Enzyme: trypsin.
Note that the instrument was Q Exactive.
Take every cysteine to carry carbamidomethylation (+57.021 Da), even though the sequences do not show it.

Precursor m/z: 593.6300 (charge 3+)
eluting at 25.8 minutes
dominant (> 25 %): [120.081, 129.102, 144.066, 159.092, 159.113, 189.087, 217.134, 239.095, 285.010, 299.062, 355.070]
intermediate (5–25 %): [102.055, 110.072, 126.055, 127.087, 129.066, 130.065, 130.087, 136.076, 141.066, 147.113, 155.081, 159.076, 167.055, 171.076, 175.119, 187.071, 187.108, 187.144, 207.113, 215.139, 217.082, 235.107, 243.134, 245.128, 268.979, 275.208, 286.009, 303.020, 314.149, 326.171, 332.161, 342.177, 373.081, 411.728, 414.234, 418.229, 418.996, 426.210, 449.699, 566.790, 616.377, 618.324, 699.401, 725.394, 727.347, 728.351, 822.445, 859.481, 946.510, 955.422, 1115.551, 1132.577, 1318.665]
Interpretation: DTPFSVGESGWNNLKK, very strong
PTMs: none; Precursor error: +2.6 ppm; Observed mass: 1777.868 Da
Peak identities:
147.113	y1
275.208	y2
616.377	y5
859.481	y7
946.510	y8
1132.577	y10
566.790	y10²⁺
1318.665	y12
217.082	b2
129.102	y1-H2O
130.087	y1-NH3
1115.551	y10-NH3
189.087	a2
314.149	int(PFS-H2O)
332.161	int(PFS)
342.177	int(NNL)
102.055	imm(E)
120.081	imm(F)
159.092	imm(W)